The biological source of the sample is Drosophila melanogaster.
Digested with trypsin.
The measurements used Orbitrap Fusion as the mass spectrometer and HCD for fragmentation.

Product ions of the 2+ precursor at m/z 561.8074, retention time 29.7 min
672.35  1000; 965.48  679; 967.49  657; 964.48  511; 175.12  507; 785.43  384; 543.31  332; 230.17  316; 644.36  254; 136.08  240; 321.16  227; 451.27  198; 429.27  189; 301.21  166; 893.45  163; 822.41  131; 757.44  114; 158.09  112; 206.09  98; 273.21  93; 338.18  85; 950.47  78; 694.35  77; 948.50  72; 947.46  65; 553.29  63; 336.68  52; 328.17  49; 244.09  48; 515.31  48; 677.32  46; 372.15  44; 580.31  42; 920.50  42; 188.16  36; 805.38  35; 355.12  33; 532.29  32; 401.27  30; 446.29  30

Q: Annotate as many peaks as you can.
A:
175.12,y1 +R
338.18,y2 +Y
451.27,y3 +I
580.31,y4 +E
694.35,y5 +N
822.41,y6 +Q
301.21,b1 +(tmt)-A
429.27,b2 +Q
543.31,b3 +N
672.35,b4 +E
785.43,b5 +I
948.50,b6 +Y
158.09,y1-NH3
321.16,y2-NH3
677.32,y5-NH3
805.38,y6-NH3
273.21,a1
401.27,a2
515.31,a3
644.36,a4
757.44,a5
920.50,a6
553.29,precursor-NH3++
244.09,NE internal
372.15,QNE internal
136.08,immonium Y
230.17,intact tag

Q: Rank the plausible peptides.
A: (tmt)-AQNEIYR, 99%

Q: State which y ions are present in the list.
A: y1, y2, y3, y4, y5 and y6.